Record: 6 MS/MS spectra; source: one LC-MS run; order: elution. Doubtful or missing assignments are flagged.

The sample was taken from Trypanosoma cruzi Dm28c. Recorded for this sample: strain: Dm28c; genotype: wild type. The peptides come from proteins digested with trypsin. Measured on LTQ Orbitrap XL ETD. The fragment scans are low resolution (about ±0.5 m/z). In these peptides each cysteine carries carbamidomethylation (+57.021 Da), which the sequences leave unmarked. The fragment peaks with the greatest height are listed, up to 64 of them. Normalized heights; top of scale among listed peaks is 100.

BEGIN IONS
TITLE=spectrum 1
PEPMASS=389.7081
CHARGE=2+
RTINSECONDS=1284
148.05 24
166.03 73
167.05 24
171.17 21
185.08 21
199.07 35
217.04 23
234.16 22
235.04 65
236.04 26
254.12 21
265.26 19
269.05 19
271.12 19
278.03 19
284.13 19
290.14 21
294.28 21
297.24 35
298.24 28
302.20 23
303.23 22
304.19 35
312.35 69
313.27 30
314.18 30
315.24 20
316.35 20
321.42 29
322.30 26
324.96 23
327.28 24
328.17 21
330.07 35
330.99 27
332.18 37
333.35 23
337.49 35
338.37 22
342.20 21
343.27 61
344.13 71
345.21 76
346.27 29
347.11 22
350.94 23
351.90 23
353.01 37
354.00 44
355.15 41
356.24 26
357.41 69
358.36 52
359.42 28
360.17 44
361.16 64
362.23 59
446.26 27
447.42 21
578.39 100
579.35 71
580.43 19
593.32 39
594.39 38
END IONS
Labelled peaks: none made
Rank 1: unidentified

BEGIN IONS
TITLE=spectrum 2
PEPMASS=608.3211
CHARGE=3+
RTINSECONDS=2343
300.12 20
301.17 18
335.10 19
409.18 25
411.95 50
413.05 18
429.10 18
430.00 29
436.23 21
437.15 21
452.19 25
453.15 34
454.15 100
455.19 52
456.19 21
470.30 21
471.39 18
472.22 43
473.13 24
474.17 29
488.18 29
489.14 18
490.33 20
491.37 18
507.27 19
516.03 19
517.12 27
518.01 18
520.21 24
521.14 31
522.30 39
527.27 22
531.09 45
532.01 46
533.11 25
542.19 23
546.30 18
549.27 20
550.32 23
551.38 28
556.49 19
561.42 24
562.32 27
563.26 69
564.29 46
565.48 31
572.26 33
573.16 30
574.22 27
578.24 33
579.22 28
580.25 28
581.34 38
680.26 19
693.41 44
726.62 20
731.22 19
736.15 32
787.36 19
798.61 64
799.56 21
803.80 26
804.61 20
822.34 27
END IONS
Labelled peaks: none made
Rank 1: no confident match

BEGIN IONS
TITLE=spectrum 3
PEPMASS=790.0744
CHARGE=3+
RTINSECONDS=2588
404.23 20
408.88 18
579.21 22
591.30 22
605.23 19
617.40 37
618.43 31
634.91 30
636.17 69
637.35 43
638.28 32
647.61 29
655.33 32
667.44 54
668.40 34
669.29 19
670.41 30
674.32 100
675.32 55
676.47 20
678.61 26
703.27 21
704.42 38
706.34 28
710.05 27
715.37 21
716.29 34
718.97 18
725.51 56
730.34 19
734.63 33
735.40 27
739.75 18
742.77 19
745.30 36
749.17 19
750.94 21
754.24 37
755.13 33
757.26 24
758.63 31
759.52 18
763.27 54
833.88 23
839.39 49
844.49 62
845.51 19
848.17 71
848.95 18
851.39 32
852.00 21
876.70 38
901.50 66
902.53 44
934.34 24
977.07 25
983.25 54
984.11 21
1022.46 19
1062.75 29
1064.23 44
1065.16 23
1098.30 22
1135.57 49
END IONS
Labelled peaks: 404.23 -> y3 | 617.40 -> y5 | 647.61 -> b12-H2O^2 | 667.44 -> b6 | 674.32 -> y6 | 675.32 -> y6 iso1 | 734.63 -> b14^2 | 763.27 -> b15^2 | 844.49 -> y8 | 845.51 -> y8 iso1 | 848.17 -> b17^2 | 851.39 -> y17^2 | 876.70 -> b18^2 | 901.50 -> y9 | 902.53 -> y9 iso1 | 983.25 -> b20^2 | 1064.23 -> y21^2
Rank 1: KIQPSIPEDTTTGVGGLGNVDNR
ID confidence: probable, 90%
PTMs: none
Theoretical neutral mass: 2367.2030 Da
Precursor mass error: -0.7 ppm
From protein: Uncharacterized protein (TCDM_00468, V5BBR9)
Location: 293-315
Taxon: Trypanosoma cruzi

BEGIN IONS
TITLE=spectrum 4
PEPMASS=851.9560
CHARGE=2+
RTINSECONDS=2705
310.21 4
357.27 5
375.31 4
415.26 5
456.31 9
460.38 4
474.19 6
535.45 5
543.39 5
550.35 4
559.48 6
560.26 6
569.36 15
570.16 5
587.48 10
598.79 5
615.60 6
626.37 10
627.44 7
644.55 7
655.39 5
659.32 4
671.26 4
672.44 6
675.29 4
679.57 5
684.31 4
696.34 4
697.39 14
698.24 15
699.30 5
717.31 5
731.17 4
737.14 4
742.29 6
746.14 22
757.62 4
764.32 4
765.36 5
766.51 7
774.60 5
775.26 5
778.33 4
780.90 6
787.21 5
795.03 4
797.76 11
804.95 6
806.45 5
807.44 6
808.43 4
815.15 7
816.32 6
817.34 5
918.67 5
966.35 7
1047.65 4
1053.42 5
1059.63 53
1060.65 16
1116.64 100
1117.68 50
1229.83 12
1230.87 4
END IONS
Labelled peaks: 456.31 -> b4-H2O | 460.38 -> y4 | 474.19 -> b4 | 569.36 -> b5-H2O | 587.48 -> b5 | 626.37 -> b6-H2O | 644.55 -> b6 | 746.14 -> y14^2 | 774.60 -> y7 | 1059.63 -> y10 | 1060.65 -> y10 iso1 | 1116.64 -> y11 | 1117.68 -> y11 iso1 | 1229.83 -> y12 | 1230.87 -> y12 iso1
Rank 1: IVCTIGPSTQSVEALK
ID confidence: confident, 99%
PTMs: only the fixed ones
Theoretical neutral mass: 1701.8971 Da
Precursor mass error: +0.2 ppm
From protein: Pyruvate kinase (TCDM_00417, V5C1M1)
Location: 24-39
Taxon: Trypanosoma cruzi

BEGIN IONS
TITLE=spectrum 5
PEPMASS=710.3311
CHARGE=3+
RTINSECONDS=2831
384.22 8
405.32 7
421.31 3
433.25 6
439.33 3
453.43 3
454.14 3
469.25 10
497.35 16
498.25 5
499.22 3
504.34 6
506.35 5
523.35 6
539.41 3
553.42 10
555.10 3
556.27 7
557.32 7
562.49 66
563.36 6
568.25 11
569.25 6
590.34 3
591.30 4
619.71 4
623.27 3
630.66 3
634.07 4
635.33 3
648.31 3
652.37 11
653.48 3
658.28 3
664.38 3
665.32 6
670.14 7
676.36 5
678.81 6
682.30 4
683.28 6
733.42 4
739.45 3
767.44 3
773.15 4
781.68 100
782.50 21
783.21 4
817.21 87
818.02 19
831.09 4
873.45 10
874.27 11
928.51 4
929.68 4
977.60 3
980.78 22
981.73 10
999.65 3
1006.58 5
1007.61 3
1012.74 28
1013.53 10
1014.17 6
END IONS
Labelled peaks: none made
Rank 1: no confident match

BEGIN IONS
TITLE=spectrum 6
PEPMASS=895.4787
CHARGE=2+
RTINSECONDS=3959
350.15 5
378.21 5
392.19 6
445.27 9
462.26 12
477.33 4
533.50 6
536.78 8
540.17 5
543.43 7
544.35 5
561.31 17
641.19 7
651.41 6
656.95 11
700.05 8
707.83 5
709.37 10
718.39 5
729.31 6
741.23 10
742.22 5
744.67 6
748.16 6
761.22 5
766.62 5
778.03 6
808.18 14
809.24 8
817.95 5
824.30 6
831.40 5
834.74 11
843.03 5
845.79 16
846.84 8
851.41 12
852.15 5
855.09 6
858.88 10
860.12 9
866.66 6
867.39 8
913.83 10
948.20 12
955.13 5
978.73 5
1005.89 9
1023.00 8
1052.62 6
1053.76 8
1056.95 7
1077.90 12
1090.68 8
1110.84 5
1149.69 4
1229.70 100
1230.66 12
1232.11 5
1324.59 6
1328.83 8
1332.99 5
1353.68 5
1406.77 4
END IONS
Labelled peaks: 392.19 -> y3 | 445.27 -> b4-NH3 | 462.26 -> b4 | 543.43 -> b5-H2O | 561.31 -> b5 | 741.23 -> b7-H2O | 742.22 -> b7-H2O iso1 | 845.79 -> y7 | 846.84 -> y7 iso1 | 1229.70 -> y11 | 1230.66 -> y11 iso1 | 1328.83 -> y12
Rank 1: NVTFVPTDANLLLNMK
ID confidence: probable, 90%
PTMs: none
Theoretical neutral mass: 1788.9444 Da
Precursor mass error: -0.9 ppm
From protein: Prohibitin (TCDM_03905, V5DJ73)
Location: 253-268
Taxon: Trypanosoma cruzi